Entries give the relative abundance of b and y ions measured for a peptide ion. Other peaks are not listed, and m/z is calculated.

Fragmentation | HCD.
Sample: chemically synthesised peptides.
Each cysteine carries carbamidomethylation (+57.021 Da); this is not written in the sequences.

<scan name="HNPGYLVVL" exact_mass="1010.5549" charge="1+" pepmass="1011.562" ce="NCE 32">
<productMz>252.109 406.183 569.247 682.331 760.460 781.399 880.468</productMz>
<h>100 8 20 33 40 44 27</h>
<label>"b2" "b4" "b5" "b6" "y7" "b7" "b8"</label>
</scan>

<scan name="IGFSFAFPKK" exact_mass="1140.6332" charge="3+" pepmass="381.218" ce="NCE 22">
<productMz>147.113 171.113 186.634 260.168 275.208 295.687 318.181 369.221 372.261 405.213 412.737 486.271 498.271 514.782 519.329 552.282 590.366 623.319 737.434 824.466</productMz>
<h>5 10 2 2 3 1 1 4 29 2 22 25 1 100 18 2 23 3 18 33</h>
<label>"y1" "b2" "y3²⁺" "y4²⁺" "y2" "y5²⁺" "b3" "y6²⁺" "y3" "b4" "y7²⁺" "y8²⁺" "b9²⁺" "y9²⁺" "y4" "b5" "y5" "b6" "y6" "y7"</label>
</scan>

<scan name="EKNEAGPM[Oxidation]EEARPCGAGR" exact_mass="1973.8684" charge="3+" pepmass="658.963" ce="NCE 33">
<productMz>175.119 258.145 372.188 422.714 487.235 501.230 551.757 572.267 617.282 673.801 702.311 737.830 802.351 844.421 859.373</productMz>
<h>3 6 10 19 10 5 6 4 14 27 100 76 42 3 99</h>
<label>"y1" "b2" "b3" "y8²⁺" "y9²⁺" "b4" "y10²⁺" "b5" "y6" "y12²⁺" "y13²⁺" "y14²⁺" "y15²⁺" "y8" "y16²⁺"</label>
</scan>